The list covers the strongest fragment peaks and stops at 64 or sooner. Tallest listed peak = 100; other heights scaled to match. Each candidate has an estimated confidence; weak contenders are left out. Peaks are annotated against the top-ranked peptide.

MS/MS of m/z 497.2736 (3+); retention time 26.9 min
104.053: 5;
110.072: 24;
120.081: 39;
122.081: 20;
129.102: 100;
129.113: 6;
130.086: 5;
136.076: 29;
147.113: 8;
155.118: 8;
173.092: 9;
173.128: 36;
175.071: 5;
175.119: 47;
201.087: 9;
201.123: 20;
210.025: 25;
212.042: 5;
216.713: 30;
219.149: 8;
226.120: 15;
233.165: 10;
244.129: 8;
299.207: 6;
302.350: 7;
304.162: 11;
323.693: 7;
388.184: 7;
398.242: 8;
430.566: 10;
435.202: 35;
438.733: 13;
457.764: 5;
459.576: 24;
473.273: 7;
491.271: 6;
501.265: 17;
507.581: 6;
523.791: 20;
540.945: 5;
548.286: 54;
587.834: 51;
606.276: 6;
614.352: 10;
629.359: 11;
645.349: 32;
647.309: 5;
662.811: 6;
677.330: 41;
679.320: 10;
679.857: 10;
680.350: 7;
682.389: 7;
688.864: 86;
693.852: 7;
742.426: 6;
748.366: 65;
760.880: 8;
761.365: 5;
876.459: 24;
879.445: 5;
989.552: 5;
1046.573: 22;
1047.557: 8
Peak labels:
- y1, 175.119
- y2, 304.162
- y3, 435.202
- y4, 548.286
- y5, 677.330
- y6, 748.366
- y7, 876.459
- y7++, 438.733
- y8, 989.552
- y9, 1046.573
- y9++, 523.791
- y10++, 587.834
- y11++, 645.349
- y11+++, 430.566
- y12++, 688.864
- y12+++, 459.576
- b2, 201.123
- b5, 501.265
- b6, 614.352
- y12-H2O++, 679.857
- y12-NH3++, 680.350
- b8-H2O++, 398.242
- a2, 173.128
- a5, 473.273
- prec-H2O+++, 491.271
- internal-AE-CO, 173.092
- internal-AE, 201.087
- internal-DK, 244.129
- internal-KGL, 299.207
- internal-SDKG, 388.184
- immonium M, 104.053
- immonium R, 129.113
Potential peptides: {"LSDKGLKAELMER": "very high"}
Modified residues: none
Molecular formula: C63H112N18O21S
Precursor mass error: +1.3 ppm
Explained intensity: 61%
Backbone bonds with an ion: 12 of 12
Protein's organism: Homo sapiens
Order not fixed by the main ion series: none

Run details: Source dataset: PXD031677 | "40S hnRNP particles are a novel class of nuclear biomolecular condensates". Source species: Homo sapiens. Peptides were generated by digestion with trypsin.